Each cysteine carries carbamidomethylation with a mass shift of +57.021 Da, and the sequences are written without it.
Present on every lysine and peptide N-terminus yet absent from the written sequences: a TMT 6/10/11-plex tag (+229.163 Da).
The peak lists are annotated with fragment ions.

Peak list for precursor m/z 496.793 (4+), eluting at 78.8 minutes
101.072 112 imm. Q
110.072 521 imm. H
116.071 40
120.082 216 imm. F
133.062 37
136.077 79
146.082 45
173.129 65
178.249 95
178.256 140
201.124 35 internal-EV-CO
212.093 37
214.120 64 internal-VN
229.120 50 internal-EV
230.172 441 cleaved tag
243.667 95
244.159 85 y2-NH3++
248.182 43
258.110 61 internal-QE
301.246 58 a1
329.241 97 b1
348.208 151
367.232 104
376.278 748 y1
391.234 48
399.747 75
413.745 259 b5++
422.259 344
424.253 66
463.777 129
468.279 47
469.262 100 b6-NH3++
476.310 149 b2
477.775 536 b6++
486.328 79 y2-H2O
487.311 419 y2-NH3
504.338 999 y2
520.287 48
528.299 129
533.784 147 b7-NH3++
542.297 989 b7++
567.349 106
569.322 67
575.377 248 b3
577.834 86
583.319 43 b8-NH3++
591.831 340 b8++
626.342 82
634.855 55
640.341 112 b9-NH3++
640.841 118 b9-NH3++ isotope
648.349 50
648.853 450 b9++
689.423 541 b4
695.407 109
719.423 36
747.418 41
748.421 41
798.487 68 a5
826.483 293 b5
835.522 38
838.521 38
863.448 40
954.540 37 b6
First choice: VFVNHQEVNLAQK
Chance of being right: 0.99
Other contenders: -
Cleavages seen: 11 of 12; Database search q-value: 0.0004; From protein: Stage 0 sporulation protein A homolog (Dhaf_2918, B8FYL8); Position in protein: 150-162; Organism: Desulfitobacterium hafniense; Precursor neutral mass: 1983.143 Da

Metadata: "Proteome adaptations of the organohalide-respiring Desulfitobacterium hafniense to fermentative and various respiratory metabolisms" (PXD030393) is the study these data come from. The specimen is from Desulfitobacterium hafniense DCB-2. Sample details: strain: DCB-2; material: cells; extract: OFF-Gel peptide fraction; fraction: 09. The proteins had been digested by trypsin. The fragmentation method was HCD, and the measurements were made on Orbitrap Fusion Lumos.